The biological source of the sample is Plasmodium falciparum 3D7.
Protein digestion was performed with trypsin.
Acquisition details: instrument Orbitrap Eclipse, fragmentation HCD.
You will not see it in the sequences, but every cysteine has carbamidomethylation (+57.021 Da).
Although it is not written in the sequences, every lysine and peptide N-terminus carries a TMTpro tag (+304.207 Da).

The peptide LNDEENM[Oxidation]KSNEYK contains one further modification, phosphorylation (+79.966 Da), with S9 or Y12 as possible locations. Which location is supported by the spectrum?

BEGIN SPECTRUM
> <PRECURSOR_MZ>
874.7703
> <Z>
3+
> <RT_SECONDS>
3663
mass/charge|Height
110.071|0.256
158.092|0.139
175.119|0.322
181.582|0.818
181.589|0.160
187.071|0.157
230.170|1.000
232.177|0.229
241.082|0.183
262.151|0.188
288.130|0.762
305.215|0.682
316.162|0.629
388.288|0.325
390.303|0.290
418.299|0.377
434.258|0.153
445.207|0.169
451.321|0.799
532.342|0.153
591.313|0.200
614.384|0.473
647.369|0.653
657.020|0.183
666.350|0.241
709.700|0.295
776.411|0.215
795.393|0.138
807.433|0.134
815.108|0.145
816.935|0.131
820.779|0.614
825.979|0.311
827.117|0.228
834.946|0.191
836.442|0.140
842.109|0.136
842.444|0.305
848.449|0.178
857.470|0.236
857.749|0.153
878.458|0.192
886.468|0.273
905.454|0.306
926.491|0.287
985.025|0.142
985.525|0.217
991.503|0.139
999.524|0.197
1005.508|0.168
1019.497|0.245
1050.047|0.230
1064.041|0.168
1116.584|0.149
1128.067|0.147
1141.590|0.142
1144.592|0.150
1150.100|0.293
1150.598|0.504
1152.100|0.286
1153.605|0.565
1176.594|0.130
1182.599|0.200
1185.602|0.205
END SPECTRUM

Evidence: y2+ at 614.384 and y4+ at 857.470. Fits S9. Does not fit Y12. The site is S9, that is, LNDEENM[Oxidation]KS[Phospho]NEYK.

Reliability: confident, 99%
Labelled peaks: 451.321 (y1+), 614.384 (y2+), 857.470 (y4+), 418.299 (b1+), 532.342 (b2+), 647.369 (b3+), 776.411 (b4+), 905.454 (b5+), 1019.497 (b6+), 926.491 (y5-H3PO4+), 390.303 (a1+), 991.503 (a6+), 842.109 (precursor-H3PO4+++), 305.215 (intact tag), 842.444 (precursor-H3PO4+++ 13C)